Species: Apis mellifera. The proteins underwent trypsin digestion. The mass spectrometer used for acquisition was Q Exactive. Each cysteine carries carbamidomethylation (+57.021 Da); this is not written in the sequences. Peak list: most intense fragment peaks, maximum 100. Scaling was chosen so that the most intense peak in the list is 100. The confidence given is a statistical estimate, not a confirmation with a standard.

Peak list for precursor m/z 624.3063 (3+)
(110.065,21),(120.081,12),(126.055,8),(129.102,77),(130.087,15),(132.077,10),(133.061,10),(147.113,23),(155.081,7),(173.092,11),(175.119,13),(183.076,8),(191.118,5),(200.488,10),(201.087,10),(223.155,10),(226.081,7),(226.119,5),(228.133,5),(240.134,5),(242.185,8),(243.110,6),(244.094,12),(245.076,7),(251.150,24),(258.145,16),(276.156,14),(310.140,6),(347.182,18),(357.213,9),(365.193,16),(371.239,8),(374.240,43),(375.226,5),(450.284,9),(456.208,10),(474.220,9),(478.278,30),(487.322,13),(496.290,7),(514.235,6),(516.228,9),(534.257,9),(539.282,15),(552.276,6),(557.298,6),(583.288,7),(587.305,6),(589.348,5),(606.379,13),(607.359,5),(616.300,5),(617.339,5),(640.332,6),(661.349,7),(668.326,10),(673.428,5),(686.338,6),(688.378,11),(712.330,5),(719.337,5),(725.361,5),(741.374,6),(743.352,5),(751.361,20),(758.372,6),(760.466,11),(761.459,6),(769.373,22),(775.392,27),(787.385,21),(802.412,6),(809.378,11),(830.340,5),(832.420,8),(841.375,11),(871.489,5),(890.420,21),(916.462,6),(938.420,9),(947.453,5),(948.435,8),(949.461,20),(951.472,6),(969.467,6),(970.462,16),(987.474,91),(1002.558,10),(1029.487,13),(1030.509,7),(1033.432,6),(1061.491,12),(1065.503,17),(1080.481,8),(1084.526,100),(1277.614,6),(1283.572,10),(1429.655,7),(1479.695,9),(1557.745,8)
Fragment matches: 1084.526 [y9+], 987.474 [y8+], 129.102 [y1-H2O+], 775.392 [y6+], 147.113 [y1+], 769.373 [b7-H2O+], 787.385 [b7+], 890.420 [y7+], 258.145 [y2-H2O+], 970.462 [y8-NH3+], 130.087 [y1-NH3+], 539.282 [b5-H2O+], 276.156 [y2+], 173.092 [a2+], 201.087 [b2+], 668.326 [b6-H2O+], 534.257 [y9-NH3++], 474.220 [internal KDET], 516.228 [y4-NH3+], 357.213 [internal LKD], 1557.745 [y13+], 183.076 [b2-H2O+], 1429.655 [y12+], 583.288 [internal PDNKQ], 661.349 [y5+], 969.467 [y8-H2O+], 686.338 [b6+], 557.298 [b5+], 552.276 [internal PPDNK], 758.372 [y6-NH3+], 310.140 [internal PPD], 712.330 [internal PDNKQE]
Rank 1: EALKDETPPDNKQEEK, probability 99%
Formula: C78H127N21O32
Precursor error: +0.8 ppm
Cleavages seen: 12 of 15
Source protein: Failed axon connections isoform X1 (409643, A0A7M7R726)
Observed mass: 1869.897 Da
Order not fixed by the main ion series: E1-A2, K12-E14